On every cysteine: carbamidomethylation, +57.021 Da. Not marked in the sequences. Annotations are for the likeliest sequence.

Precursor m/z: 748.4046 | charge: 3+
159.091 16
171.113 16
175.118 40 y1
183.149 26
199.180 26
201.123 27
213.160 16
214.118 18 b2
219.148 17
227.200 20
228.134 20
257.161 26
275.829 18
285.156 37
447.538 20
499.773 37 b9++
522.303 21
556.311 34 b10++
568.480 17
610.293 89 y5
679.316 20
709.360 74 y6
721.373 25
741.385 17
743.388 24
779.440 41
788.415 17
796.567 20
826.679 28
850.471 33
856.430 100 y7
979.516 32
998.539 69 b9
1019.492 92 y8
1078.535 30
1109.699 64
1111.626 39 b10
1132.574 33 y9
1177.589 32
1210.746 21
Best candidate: VNNPNKAFLILYFVSNYAR
Match confidence: 0.90
Bonds covered: 8 of 18
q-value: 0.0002
Protein: Rough deal protein (rod, O96695)
Organism: Drosophila melanogaster
Precursor neutral mass: 2242.192 Da
Stretches of unproven order: V1-N2, N3-L9, S15-A18

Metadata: Species: Drosophila melanogaster. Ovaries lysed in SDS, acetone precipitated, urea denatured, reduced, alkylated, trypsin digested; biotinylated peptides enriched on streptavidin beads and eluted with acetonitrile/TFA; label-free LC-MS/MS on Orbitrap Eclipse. The sample: material: ovary; extract: streptavidin-enriched biotinylated peptides. Proteolysis: trypsin. Instrument used: Orbitrap Eclipse. Fragmentation used: HCD.